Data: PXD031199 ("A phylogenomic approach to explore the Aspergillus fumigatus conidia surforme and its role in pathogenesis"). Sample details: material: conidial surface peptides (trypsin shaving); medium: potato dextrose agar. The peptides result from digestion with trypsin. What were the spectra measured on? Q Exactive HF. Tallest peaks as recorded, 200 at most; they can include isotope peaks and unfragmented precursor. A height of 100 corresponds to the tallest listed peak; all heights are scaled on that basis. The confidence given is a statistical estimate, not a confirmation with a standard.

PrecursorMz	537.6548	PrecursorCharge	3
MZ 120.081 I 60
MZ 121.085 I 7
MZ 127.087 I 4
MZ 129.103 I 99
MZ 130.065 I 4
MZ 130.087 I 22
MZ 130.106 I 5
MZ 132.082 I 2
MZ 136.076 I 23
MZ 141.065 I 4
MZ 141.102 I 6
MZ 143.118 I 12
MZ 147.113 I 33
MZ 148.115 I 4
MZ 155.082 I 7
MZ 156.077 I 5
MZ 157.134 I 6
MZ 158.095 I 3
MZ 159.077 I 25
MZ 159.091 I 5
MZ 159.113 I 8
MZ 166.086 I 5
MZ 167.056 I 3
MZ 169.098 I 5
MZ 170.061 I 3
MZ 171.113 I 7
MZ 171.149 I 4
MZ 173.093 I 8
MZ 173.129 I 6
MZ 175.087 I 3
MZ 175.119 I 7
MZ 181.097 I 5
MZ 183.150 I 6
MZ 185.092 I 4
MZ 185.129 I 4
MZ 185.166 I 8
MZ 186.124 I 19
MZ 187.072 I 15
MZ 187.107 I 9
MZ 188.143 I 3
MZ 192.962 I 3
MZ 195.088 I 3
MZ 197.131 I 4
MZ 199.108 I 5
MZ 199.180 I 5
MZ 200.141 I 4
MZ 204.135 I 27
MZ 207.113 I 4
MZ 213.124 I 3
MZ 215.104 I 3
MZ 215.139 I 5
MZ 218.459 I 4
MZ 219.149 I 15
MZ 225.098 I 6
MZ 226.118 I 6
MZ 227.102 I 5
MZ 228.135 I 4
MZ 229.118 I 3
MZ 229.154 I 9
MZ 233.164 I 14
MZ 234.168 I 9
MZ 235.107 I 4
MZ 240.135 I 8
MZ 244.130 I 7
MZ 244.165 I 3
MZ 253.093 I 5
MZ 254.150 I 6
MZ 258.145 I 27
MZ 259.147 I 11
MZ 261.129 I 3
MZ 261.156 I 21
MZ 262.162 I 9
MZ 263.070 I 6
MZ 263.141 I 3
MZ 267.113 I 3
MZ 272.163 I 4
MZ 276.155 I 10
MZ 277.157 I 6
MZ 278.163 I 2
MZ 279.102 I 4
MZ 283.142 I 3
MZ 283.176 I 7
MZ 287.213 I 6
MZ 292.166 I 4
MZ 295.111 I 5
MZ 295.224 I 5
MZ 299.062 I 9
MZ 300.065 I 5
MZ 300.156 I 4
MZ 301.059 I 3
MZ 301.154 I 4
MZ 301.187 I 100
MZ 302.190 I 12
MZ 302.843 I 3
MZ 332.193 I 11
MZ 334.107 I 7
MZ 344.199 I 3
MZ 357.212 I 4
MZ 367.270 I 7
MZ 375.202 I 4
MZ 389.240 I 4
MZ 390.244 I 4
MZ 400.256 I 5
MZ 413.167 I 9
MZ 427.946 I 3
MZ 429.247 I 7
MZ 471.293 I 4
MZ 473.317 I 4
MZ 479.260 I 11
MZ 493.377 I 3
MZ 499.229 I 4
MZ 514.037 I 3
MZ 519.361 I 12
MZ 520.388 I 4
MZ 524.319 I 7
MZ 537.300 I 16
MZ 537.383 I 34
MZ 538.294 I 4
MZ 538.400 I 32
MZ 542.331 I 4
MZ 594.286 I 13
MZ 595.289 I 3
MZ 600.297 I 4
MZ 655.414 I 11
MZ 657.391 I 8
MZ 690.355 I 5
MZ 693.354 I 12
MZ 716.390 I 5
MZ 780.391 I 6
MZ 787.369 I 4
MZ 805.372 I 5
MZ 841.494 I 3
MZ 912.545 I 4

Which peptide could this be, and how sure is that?
DAIGKDKILSVAVPGK
Est. probability: 99%

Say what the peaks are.
301.19: y3
129.10: y1-H2O
147.11: y1
204.14: y2
258.15: int SVA
159.08: a2
130.09: y1-NH3
186.12: y2-H2O
187.07: b2
302.19: y3+i
259.15: int SVA+i
187.11: y2-NH3
657.39: y7
240.14: int SVA-H2O
283.18: y3-H2O
429.25: int GKDK
254.15: int VPG
130.11: y1-H2O+i
400.26: y4
148.12: y1+i
300.16: b3
471.29: y5
600.30: b6
272.16: a3
357.21: int DKI

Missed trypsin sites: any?
2 missed, following K5 and K7.

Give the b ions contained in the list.
b2, b3 and b6.

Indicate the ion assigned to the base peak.
m/z 301.187 is due to y3, that is, the last 3 residues (PGK), charge 1+.

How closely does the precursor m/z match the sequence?
The expected m/z is 537.6540, making the error +1.4 ppm.